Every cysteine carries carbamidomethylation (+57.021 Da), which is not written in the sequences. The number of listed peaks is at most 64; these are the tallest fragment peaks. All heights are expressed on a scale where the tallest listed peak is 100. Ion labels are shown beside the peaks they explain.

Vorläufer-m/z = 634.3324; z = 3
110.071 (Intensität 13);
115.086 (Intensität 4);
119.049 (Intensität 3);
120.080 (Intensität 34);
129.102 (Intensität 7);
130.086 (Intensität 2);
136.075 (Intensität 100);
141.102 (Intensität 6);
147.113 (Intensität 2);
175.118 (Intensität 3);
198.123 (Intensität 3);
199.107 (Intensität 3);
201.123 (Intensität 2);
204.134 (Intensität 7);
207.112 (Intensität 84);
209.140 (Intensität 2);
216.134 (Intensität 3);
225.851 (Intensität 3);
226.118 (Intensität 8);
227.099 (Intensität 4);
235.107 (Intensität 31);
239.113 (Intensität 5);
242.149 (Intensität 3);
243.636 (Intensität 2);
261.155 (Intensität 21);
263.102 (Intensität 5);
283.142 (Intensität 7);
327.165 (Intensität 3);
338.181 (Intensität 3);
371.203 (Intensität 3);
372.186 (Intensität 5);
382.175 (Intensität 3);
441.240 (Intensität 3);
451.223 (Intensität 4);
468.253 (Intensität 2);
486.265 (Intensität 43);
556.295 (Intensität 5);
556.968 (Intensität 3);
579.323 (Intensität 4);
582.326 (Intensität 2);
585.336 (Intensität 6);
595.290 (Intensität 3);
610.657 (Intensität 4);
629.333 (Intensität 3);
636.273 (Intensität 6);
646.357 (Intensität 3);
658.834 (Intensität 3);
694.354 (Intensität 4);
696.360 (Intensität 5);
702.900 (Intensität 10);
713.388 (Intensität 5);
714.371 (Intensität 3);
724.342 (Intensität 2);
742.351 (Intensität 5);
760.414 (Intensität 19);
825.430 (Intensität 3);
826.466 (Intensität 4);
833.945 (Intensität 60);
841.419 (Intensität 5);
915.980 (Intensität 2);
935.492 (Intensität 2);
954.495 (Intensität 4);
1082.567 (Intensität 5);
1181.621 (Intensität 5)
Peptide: unassigned
Precursor neutral mass: 1899.975 Da

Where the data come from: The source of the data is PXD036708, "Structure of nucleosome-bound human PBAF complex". The origin of the sample is Homo sapiens. Recorded for this sample: strain: Expi293F; material: purified recombinant PBAF complex bound to acetylated nucleosome; treatment: DSS cross-linking with ADP-BeF3. Proteolysis was carried out with trypsin. Recorded with HCD fragmentation (instrument: Q Exactive).